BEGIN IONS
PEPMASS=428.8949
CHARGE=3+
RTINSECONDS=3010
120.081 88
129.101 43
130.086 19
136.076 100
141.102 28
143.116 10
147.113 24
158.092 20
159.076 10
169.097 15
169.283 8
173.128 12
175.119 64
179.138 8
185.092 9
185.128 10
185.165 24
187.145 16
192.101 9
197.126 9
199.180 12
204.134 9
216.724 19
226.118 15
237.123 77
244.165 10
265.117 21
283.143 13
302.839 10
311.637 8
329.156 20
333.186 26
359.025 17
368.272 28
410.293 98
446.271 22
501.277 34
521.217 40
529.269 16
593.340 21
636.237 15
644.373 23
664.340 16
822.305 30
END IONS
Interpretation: RGDTVYFITGR (near certain)
Modified residues: none; Share of listed intensity explained: 37%; Bond coverage: 6 of 10; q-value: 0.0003; Species: Proteus mirabilis; Residues the ladder does not order: R1-D3, T4-V5, T9-G10
Annotated peaks: 175.119 y1; 333.186 y3; 446.271 y4; 593.340 y5; 329.156 b3; 529.269 b5; 158.092 y1-NH3; 501.277 a5; 120.081 imm F; 136.076 imm Y

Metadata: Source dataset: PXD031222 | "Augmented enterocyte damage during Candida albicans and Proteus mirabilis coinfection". The study's record names Candida albicans and Proteus mirabilis HI4320. Sample conditions: strain: HI4320; medium: KBM cell culture medium; treatment: none (unconditioned medium); time: 5 h. Digest: trypsin. Instrument | Q Exactive HF.